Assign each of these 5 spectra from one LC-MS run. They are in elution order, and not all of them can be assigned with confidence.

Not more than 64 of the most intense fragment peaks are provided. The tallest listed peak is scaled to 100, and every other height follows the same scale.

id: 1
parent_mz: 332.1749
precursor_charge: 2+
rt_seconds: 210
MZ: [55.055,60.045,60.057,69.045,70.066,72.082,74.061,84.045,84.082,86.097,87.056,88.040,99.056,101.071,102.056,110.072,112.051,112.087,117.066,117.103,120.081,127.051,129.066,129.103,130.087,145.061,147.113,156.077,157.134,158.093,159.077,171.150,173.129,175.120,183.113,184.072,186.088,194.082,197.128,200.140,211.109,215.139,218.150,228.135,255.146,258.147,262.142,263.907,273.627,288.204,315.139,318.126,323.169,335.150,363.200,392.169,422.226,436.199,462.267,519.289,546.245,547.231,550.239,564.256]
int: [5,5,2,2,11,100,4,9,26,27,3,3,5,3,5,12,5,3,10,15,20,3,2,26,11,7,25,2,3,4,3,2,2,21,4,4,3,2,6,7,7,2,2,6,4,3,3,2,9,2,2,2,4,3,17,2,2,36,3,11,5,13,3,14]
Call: unidentified

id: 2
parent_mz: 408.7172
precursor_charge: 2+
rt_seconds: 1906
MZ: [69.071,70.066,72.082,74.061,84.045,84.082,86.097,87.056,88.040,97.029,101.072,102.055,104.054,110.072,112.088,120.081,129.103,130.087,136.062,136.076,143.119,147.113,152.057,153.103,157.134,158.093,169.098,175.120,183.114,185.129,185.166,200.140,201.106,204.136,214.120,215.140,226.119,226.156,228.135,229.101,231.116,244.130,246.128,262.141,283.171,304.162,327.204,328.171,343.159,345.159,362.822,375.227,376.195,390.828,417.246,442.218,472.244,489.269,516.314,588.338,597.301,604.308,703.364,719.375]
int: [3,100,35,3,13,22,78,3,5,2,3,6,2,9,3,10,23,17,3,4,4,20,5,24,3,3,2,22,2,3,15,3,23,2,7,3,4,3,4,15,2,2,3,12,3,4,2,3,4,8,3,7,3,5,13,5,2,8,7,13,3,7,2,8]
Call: no reliable match

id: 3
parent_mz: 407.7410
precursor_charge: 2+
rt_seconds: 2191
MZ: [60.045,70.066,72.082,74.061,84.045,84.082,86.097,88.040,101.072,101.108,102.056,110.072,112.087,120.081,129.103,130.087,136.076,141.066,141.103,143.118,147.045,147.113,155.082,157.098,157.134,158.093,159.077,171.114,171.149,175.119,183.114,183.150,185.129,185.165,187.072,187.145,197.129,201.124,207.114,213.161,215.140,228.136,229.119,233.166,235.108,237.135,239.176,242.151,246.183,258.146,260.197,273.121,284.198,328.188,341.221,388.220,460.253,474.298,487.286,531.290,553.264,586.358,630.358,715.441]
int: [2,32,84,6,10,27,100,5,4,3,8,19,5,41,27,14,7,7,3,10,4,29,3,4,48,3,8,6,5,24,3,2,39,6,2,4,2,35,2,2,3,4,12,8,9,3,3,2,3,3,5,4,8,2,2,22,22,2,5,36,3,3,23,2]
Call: unidentified

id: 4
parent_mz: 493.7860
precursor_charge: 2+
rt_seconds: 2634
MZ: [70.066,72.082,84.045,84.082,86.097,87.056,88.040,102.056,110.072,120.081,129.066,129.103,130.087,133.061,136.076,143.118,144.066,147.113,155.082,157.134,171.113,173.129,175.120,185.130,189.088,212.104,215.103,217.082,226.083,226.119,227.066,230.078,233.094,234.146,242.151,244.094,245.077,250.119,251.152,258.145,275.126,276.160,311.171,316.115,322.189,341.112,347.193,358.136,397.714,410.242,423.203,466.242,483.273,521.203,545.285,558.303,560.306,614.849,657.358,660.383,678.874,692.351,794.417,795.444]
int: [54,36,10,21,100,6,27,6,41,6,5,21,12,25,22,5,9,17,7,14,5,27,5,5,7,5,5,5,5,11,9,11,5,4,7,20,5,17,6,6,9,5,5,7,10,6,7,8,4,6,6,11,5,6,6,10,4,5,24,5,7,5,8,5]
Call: no confident match
Some peaks fit a peptide that may have been co-isolated: DQNYPGAIAIHHPNVAEK, charge 4, m/z 494.25; its peaks: 147.113 -> y1, 244.094 -> b2, 347.193 -> y3, 358.136 -> b3, 560.306 -> y5, 657.358 -> y6, 794.417 -> y7

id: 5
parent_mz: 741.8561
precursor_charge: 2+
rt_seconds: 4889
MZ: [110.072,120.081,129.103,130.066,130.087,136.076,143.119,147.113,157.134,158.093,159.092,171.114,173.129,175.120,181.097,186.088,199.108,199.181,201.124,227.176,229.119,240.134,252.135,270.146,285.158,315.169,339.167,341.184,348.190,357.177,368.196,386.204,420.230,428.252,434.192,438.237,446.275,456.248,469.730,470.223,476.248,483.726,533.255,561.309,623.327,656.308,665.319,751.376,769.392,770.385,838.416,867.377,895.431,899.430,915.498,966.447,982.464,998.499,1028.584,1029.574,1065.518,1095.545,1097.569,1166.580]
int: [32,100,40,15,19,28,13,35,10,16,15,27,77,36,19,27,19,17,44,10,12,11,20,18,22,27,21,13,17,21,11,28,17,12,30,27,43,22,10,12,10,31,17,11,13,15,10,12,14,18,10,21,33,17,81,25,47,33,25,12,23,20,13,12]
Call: no reliable match

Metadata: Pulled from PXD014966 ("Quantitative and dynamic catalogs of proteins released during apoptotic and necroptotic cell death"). The sample originates from Homo sapiens. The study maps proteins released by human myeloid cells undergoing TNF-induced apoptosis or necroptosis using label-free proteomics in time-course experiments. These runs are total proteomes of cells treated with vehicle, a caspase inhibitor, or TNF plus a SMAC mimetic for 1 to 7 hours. The sample: time: 1 h; method: label-free. Protein cleavage by trypsin. Note that fragmentation was by HCD.